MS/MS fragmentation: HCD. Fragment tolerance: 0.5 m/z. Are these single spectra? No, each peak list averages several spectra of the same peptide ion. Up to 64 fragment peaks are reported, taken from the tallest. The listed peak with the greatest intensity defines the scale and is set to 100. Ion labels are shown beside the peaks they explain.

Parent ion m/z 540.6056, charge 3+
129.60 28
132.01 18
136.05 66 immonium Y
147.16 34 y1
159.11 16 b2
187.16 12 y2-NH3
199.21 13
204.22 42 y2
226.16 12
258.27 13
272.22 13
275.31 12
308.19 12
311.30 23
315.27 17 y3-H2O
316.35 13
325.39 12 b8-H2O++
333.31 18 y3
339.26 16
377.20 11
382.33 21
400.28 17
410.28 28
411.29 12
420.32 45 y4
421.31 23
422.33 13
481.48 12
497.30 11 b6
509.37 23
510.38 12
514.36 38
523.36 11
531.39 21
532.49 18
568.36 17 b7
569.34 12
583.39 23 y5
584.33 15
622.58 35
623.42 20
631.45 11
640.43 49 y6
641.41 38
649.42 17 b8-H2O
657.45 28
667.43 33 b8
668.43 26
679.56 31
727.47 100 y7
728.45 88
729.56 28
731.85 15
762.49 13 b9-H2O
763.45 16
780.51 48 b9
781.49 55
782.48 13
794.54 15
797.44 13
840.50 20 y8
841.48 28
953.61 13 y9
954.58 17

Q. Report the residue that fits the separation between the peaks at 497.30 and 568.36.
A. The spacing comes out at 71.06. That corresponds to alanine (A), residue mass 71.04.

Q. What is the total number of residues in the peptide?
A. Number of residues: 17.

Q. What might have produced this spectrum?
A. GTSGGHAVLISGYSEGK
Confidence in the match: confident, 99%